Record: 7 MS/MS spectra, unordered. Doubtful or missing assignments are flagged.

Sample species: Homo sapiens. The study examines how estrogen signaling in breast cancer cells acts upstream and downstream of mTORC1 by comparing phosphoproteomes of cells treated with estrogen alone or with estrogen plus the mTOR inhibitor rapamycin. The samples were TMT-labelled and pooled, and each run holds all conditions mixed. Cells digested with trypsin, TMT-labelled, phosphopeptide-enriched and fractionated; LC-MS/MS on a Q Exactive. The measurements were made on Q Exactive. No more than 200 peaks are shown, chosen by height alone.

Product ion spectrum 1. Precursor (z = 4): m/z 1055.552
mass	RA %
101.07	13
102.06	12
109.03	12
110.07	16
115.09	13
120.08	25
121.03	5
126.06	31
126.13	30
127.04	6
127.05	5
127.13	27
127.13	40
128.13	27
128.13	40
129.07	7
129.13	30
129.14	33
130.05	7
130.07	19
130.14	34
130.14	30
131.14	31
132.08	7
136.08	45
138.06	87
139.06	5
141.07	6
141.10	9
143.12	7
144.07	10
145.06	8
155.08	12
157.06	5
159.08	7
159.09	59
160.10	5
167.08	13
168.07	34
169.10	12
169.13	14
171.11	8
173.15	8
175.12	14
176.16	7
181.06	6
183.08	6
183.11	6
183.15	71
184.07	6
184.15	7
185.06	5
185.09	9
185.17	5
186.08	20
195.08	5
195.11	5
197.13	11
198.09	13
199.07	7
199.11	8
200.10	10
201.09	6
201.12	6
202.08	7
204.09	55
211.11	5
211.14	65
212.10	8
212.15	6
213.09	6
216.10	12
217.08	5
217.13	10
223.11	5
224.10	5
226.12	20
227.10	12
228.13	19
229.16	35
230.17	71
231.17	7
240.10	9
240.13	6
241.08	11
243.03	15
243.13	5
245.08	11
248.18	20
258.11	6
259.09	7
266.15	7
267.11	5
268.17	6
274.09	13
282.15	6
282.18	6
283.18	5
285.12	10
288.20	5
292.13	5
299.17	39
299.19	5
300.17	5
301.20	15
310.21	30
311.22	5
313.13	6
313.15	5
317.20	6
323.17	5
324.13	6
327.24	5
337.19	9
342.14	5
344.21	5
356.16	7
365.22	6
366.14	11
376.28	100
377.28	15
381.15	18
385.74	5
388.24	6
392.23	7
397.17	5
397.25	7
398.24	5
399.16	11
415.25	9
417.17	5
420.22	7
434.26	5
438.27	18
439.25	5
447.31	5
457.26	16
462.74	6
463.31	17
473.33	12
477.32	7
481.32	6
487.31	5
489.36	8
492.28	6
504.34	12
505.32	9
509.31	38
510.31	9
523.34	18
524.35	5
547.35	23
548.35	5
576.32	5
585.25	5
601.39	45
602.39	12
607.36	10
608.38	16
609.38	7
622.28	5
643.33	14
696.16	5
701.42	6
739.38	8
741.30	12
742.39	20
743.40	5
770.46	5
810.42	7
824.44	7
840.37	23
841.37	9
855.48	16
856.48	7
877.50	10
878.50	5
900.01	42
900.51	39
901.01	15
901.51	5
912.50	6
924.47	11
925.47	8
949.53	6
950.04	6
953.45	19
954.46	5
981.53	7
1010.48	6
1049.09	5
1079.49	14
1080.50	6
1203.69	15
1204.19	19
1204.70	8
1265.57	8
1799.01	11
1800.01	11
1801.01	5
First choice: no reliable match
Neutral mass: 4218.179 Da

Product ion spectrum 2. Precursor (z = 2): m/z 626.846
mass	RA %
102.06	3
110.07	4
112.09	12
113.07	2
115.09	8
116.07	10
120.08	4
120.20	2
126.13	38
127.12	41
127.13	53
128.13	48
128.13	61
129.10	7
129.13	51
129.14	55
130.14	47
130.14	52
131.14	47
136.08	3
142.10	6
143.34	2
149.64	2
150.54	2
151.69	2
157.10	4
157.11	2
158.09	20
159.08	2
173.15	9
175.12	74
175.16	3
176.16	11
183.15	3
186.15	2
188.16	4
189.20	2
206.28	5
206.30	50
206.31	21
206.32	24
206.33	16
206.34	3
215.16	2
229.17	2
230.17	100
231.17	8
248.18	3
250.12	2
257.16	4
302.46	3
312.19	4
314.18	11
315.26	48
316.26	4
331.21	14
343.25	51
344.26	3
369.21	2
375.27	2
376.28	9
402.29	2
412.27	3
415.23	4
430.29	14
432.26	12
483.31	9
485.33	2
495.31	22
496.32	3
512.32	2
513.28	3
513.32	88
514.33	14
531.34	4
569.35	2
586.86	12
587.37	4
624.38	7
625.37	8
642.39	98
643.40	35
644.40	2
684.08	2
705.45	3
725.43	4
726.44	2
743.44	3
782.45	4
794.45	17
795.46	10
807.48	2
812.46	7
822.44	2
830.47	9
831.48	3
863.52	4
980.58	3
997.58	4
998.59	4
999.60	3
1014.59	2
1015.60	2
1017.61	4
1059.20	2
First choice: (+229.16)-IST(+79.97)PLTGVR
How sure: 0.95
Bond coverage: 6 of 8
Neutral mass: 1251.677 Da
Residues whose order the peaks leave open: P4-L5, G7-V8
Interpreted peaks:
intact tag: 230.17
y6: 642.39
b3-H3PO4: 513.32
y1: 175.12
tag reporter: 128.13
tag reporter: 129.14
tag reporter: 127.13
tag reporter: 130.14
b1: 343.25
tag reporter: 129.13
tag reporter: 128.13
a1: 315.26
tag reporter: 130.14
tag reporter: 131.14
tag reporter: 127.12
tag reporter: 126.13
y6 isotope: 643.40
y1-NH3: 158.09
y3: 331.21
b2: 430.29
b3-H3PO4 isotope: 514.33
immonium R-NH3: 112.09
y4: 432.26
y3-NH3: 314.18
intact tag isotope: 231.17
internal GV-CO: 129.10
y6-H2O: 624.38
y8-H3PO4: 812.46
a1 isotope: 316.26
internal PLT: 312.19
y4-NH3: 415.23
y7-H3PO4: 725.43
y2-NH3: 257.16
internal GV: 157.10
b1 isotope: 344.26
b2-H2O: 412.27
internal PLTG: 369.21
y1-H2O: 157.11
internal TG: 159.08
y7-H3PO4 isotope: 726.44
a2: 402.29
y6 2nd isotope: 644.40

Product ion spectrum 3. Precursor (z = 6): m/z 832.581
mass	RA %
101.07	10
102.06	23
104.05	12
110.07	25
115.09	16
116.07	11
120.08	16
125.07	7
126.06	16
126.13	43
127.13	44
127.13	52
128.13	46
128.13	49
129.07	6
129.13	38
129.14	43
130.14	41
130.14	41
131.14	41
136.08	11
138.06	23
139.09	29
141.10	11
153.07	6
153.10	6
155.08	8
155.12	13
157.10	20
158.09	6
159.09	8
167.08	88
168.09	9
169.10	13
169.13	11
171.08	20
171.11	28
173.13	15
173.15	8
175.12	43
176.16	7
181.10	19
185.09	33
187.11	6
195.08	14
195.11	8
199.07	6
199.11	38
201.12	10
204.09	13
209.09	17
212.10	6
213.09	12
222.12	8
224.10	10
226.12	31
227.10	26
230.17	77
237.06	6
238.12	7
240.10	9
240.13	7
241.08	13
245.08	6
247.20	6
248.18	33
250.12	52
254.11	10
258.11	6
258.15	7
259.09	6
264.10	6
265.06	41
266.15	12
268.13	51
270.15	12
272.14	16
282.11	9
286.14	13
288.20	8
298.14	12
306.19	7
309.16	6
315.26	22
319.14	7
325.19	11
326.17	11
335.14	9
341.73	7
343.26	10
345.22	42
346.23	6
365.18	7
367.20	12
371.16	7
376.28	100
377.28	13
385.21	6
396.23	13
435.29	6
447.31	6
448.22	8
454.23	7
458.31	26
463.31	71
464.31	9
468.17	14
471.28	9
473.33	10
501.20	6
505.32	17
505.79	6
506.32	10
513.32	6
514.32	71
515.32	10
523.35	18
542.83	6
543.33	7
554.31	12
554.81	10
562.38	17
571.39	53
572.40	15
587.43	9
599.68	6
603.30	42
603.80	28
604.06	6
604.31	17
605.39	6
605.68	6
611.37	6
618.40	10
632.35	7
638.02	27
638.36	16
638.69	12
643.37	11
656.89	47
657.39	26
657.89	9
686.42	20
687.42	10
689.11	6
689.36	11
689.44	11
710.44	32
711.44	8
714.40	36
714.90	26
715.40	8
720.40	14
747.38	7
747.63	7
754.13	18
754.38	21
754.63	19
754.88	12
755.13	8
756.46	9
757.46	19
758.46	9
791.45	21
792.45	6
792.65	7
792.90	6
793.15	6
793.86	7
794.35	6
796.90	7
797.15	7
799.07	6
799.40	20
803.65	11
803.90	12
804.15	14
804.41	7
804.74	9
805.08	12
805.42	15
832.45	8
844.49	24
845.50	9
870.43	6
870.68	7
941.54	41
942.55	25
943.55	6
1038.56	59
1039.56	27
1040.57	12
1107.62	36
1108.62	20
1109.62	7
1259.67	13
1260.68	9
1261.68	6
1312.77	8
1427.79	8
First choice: unassigned
Neutral mass: 4989.442 Da

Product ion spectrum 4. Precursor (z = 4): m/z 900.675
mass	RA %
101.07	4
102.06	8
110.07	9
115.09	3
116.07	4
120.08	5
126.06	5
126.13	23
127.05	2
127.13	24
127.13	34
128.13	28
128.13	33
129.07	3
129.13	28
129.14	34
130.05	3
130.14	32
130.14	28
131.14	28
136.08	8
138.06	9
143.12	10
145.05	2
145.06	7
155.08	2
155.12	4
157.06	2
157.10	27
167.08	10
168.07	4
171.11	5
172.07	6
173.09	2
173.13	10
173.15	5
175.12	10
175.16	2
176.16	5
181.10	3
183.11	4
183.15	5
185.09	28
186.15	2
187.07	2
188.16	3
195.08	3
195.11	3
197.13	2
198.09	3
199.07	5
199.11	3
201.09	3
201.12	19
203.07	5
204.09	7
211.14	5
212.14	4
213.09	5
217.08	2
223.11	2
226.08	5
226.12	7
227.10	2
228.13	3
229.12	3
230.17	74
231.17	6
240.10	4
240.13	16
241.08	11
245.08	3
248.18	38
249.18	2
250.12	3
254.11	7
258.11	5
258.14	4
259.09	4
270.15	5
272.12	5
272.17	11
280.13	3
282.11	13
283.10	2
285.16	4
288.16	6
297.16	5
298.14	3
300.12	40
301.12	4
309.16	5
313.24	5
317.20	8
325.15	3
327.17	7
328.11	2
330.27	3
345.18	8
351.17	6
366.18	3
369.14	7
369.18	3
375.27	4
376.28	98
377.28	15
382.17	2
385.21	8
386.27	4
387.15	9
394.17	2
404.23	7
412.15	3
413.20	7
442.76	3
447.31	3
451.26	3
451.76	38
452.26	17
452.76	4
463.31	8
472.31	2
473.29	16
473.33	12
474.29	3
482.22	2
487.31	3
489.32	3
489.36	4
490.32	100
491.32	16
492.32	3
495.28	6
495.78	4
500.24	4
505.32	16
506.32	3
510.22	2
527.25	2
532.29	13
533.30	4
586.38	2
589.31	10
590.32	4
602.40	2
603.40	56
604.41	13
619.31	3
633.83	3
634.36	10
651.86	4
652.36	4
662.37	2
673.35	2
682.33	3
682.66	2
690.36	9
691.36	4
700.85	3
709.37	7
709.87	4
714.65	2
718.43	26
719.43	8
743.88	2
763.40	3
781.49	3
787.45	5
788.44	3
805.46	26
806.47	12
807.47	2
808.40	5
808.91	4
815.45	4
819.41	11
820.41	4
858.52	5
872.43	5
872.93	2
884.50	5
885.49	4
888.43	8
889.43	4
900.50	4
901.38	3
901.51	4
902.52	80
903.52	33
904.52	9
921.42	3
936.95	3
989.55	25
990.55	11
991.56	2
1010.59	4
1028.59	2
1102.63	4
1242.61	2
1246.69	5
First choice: unidentified
Neutral mass: 3598.671 Da

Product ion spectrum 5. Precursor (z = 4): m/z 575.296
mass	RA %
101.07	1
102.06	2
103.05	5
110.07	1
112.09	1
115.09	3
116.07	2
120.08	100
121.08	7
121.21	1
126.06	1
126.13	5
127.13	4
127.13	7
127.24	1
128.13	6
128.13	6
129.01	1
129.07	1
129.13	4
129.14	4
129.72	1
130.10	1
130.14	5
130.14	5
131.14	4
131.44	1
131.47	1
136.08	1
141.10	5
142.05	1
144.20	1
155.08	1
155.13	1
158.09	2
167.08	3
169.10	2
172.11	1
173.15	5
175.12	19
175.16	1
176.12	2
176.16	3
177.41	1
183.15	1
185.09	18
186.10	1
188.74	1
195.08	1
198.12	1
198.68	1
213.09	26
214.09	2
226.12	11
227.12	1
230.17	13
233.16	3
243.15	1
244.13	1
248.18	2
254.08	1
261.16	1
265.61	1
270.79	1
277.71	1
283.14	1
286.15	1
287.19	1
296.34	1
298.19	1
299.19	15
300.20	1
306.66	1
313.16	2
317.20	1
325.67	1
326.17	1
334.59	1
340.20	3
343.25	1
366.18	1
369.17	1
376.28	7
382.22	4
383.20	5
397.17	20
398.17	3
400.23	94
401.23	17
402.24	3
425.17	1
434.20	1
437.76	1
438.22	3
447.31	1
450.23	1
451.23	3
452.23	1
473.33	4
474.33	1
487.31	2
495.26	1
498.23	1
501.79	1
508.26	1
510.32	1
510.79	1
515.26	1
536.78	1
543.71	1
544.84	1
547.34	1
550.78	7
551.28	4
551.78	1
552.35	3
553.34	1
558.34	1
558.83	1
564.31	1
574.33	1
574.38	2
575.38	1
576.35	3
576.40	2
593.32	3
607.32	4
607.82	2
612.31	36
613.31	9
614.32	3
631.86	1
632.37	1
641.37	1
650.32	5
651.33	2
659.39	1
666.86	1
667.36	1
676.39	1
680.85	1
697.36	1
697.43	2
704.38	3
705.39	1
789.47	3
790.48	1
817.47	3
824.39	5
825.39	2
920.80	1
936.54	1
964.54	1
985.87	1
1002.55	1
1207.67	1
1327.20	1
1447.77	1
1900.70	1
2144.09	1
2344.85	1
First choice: (+229.16)-S(+79.97)PRPAGPQLFLPDPDPQR isolated at M+1
How sure: 0.99
Bond coverage: 11 of 17
Neutral mass: 2297.155 Da (M+1 peak)
Residues whose order the peaks leave open: P2-R3, P4-G6, P7-Q8, P12-D13, P16-Q17
Interpreted peaks:
immonium F: 120.08
y3: 400.23
y5: 612.31
internal PD: 213.09
b1: 397.17
y1: 175.12
internal PD-CO: 185.09
y3 isotope: 401.23
intact tag: 230.17
internal PQ: 226.12
y5 isotope: 613.31
tag reporter: 127.13
immonium F isotope: 121.08
b8²⁺: 550.78
tag reporter: 128.13
tag reporter: 128.13
tag reporter: 130.14
tag reporter: 130.14
tag reporter: 126.13
y7: 824.39
b3: 650.32
y3-NH3: 383.20
internal PA-CO: 141.10
tag reporter: 129.14
tag reporter: 131.14
tag reporter: 129.13
b9²⁺: 607.32
tag reporter: 127.13
b8²⁺ isotope: 551.28
y3-H2O: 382.22
internal LF-CO: 233.16
internal PAGPQ: 451.23
y3 2nd isotope: 402.24
b3-H3PO4: 552.35
b6²⁺: 438.22
y5 2nd isotope: 614.32
b1 isotope: 398.17
b9²⁺ isotope: 607.82
internal PD isotope: 214.09
y7 isotope: 825.39
b3 isotope: 651.33
internal PA: 169.10
y1-NH3: 158.09
y1 isotope: 176.12
b8²⁺ 2nd isotope: 551.78
b8-H3PO4²⁺: 501.79
internal PQ isotope: 227.12
internal PDPD: 425.17
internal PQ-CO: 198.12
y5²⁺: 306.66
y4: 515.26
internal GPQ: 283.14
immonium Q: 101.07
y2-NH3: 286.15
b10-H3PO4²⁺: 631.86
internal LF: 261.16
b7-H3PO4²⁺: 437.76
internal PAGPQL: 564.31
internal PD-CO isotope: 186.10
internal LPD: 326.17
b3²⁺: 325.67
a1: 369.17
b10²⁺: 680.85
b3-H3PO4 isotope: 553.34
immonium R-NH3: 112.09
internal PAGPQ isotope: 452.23
internal AG: 129.07
internal GP: 155.08
b10-H3PO4²⁺ isotope: 632.37
y4-NH3: 498.23

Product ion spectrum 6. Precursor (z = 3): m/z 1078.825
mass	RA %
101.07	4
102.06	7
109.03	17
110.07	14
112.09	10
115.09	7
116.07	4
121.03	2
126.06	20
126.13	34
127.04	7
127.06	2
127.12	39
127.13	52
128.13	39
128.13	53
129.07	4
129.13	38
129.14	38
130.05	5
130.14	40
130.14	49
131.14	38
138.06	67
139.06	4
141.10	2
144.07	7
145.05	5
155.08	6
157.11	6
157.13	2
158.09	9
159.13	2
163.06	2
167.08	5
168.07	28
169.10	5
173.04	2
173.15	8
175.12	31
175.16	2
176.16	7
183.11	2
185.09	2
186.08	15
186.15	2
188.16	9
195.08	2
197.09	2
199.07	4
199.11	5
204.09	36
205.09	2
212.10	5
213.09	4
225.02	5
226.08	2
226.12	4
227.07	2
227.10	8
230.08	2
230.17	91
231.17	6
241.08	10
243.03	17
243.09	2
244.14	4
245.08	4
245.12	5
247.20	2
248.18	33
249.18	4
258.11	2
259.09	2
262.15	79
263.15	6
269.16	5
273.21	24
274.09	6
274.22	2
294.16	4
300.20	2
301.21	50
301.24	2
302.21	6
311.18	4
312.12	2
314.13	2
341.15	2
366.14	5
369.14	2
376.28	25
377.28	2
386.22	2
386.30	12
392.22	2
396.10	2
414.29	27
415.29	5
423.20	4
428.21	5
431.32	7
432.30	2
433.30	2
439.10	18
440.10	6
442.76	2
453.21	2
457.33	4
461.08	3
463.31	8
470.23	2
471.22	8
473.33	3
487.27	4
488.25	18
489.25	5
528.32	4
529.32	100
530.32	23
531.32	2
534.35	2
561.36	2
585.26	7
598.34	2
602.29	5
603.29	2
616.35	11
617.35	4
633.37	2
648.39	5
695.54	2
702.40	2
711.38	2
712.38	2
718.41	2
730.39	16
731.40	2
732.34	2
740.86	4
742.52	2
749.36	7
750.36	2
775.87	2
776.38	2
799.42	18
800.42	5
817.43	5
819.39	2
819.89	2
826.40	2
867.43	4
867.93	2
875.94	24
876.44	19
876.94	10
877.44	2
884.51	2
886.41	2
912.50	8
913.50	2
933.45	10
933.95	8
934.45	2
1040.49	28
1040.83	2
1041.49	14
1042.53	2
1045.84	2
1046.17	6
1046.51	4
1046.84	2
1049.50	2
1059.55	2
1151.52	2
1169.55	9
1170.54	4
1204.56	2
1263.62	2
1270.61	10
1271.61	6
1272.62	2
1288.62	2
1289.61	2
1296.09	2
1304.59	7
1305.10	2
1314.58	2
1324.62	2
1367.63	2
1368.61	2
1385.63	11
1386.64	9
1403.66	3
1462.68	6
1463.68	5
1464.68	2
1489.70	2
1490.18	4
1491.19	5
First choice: unknown
Neutral mass: 3233.453 Da

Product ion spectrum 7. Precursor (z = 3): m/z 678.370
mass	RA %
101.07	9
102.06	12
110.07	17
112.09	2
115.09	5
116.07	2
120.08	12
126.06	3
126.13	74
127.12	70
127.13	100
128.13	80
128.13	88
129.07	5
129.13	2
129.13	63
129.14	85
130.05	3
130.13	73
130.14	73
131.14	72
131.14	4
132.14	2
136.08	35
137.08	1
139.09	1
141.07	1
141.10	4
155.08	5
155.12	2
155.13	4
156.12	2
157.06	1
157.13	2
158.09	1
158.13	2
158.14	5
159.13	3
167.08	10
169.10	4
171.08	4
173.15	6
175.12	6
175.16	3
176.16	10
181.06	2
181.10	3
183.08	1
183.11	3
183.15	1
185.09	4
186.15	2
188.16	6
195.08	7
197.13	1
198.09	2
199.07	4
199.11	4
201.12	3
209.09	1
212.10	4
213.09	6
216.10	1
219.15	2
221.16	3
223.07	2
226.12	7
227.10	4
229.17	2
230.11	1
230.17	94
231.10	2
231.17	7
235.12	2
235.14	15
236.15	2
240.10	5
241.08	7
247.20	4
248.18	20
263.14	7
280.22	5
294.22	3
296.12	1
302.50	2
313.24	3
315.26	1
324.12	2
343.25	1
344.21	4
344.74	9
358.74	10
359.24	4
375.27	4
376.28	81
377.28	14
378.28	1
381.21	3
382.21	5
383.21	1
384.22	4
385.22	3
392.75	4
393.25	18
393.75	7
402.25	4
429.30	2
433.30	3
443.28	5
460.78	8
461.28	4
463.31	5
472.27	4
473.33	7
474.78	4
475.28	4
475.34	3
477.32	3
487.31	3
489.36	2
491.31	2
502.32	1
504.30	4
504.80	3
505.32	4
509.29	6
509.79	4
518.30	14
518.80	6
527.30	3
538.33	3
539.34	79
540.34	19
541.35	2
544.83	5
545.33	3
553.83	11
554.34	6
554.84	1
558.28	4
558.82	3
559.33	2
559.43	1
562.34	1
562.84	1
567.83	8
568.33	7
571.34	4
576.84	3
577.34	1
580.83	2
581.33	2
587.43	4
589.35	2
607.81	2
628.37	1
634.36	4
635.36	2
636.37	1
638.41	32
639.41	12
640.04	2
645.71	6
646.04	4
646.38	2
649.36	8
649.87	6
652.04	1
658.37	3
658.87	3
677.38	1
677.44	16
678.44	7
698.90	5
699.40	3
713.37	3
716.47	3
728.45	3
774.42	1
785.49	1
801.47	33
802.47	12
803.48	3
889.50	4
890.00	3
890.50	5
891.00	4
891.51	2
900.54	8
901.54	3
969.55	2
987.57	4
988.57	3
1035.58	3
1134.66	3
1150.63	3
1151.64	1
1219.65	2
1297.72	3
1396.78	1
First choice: (+229.16)-K(+229.16)ES(+79.97)YSVYVYK(+229.16)
How sure: 0.99
Bond coverage: 9 of 9
Neutral mass: 2032.088 Da
Residues whose order the peaks leave open: none
Interpreted peaks:
tag reporter: 127.13
intact tag: 230.17
tag reporter: 128.13
tag reporter: 129.14
y1: 376.28
tag reporter: 128.13
y2: 539.34
tag reporter: 126.13
tag reporter: 130.14
tag reporter: 130.13
tag reporter: 131.14
tag reporter: 127.12
tag reporter: 129.13
immonium Y: 136.08
y4: 801.47
y3: 638.41
y2 isotope: 540.34
b3-H3PO4²⁺: 393.25
internal VY-CO: 235.14
y1 isotope: 377.28
b5-H3PO4²⁺: 518.30
y4 isotope: 802.47
y3 isotope: 639.41
immonium E: 102.06
b2²⁺: 358.74
b6-H3PO4²⁺: 567.83
y5: 900.54
b7-H3PO4²⁺: 649.36
intact tag isotope: 231.17
internal VY: 263.14
b6-H3PO4²⁺ isotope: 568.33
b3-H3PO4²⁺ isotope: 393.75
parent-H3PO4³⁺: 645.71
b5-H3PO4²⁺ isotope: 518.80
b7-H3PO4²⁺ isotope: 649.87
b8-H3PO4²⁺: 698.90
b4-H3PO4²⁺: 474.78
b5-H2O²⁺: 558.28
parent-H3PO4³⁺ isotope: 646.04
b4-H3PO4²⁺ isotope: 475.28
b2²⁺ isotope: 359.24
y6: 987.57
y7³⁺: 384.22
b1: 587.43
tag reporter: 131.14
y7: 1150.63
y5 isotope: 901.54
b8-H3PO4²⁺ isotope: 699.40
b1²⁺: 294.22
y4 2nd isotope: 803.48
b6-H3PO4: 1134.66
b7-H3PO4: 1297.72
y6 isotope: 988.57
b5-H3PO4: 1035.58
b2: 716.47
parent-H3PO4³⁺ 2nd isotope: 646.38
tag reporter: 129.13
y8-H3PO4: 1219.65
tag reporter isotope: 132.14
y6-H2O: 969.55
b6-H2O²⁺: 607.81
internal VY-CO isotope: 236.15
y2 2nd isotope: 541.35
immonium Y isotope: 137.08
a1: 559.43
y7 isotope: 1151.64
b3-H3PO4: 785.49
y1 2nd isotope: 378.28
b8-H3PO4: 1396.78